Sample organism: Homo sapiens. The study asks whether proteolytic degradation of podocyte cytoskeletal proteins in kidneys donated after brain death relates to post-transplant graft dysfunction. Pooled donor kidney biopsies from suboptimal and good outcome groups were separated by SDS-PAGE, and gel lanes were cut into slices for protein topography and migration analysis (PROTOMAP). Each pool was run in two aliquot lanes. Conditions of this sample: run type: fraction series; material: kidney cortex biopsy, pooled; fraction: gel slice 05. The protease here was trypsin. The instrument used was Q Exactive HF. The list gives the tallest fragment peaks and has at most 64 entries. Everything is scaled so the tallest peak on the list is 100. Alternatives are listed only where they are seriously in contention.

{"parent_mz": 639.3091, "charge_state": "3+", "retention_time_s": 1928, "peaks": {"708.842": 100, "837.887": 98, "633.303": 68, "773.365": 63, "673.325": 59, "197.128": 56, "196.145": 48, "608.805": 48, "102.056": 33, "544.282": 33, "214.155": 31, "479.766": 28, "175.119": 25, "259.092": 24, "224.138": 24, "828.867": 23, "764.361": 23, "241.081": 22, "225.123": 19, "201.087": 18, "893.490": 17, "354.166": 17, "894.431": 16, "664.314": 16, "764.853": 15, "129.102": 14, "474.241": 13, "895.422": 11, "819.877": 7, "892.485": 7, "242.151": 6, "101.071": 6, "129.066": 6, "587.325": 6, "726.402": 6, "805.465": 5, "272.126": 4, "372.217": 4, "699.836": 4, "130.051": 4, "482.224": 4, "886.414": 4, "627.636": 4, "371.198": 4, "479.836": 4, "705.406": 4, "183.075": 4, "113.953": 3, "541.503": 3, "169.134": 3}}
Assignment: QLEEAEEESQRINANR, near certain
Mods: none; Chemical formula: C76H126N26O32; Calculated monoisotopic mass: 1914.9031 Da; Protein: Myosin-11 (MYH11, P35749); Position in protein: 1885-1900; Measured neutral mass: 1914.905 Da; Order not fixed by the main ion series: S9-Q10, N13-N15
Labelled peaks: 101.071 a1, 102.056 Imm-E, 175.119 y1, 183.075 int(EA-H2O), 201.087 int(EA), 214.155 a2, 224.138 b2-H2O, 225.123 b2-NH3, 241.081 int(EE-H2O), 242.151 b2, 259.092 int(EE), 354.166 b3-NH3, 372.217 y6²⁺, 474.241 y4, 479.766 y8²⁺, 482.224 b4-H2O, 544.282 y9²⁺, 587.325 y5, 608.805 y10²⁺, 633.303 precursor-H2O³⁺, 664.314 y11-H2O²⁺, 673.325 y11²⁺, 699.836 y12-H2O²⁺, 708.842 y12²⁺, 726.402 y6-NH3, 764.361 y13-H2O²⁺, 764.853 y13-NH3²⁺, 773.365 y13²⁺, 837.887 y14²⁺, 894.431 y15²⁺